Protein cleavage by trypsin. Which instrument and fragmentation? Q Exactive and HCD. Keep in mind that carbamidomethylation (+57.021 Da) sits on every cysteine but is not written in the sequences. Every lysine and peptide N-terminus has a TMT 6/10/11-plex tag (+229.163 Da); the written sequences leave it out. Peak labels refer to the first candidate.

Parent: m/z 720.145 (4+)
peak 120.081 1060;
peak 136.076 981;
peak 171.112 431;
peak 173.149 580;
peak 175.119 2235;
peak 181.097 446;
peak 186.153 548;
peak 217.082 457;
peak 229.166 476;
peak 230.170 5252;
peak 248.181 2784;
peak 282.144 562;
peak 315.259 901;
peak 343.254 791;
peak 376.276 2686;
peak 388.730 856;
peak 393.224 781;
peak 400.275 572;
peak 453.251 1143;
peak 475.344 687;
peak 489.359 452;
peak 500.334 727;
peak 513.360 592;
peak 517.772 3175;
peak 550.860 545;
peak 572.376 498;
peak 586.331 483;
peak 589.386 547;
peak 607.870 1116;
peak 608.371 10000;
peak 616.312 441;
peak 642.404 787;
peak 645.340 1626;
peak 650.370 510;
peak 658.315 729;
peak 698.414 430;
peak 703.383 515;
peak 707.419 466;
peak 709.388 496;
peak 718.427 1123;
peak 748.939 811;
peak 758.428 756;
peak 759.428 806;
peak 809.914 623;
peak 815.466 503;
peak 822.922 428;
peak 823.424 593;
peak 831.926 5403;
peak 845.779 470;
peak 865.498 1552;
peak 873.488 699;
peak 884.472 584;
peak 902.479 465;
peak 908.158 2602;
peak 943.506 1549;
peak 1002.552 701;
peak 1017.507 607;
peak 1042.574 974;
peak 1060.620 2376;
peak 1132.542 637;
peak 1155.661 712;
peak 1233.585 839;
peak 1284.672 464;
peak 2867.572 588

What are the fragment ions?
120.081,Imm-F
171.112,int GI
175.119,y1
217.082,int TD
230.170,whole tag
315.259,a1
343.254,b1
388.730,y6++
393.224,y3
400.275,b2
453.251,y7++
500.334,b5++
513.360,b3
517.772,y8++
550.860,b6++
608.371,b7++
642.404,b4
698.414,b9-H2O++
703.383,int EKTD
707.419,b9++
748.939,b10-H2O++
759.428,y6-NH3
822.922,y14-H2O++
823.424,y14-H2O++ M+1
831.926,y14++
845.779,y20+++
1017.507,y8-NH3
1132.542,y9-NH3
1233.585,y10-NH3

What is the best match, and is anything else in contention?
1. LGIEKTDPTTLTDEEINRFAR (99%)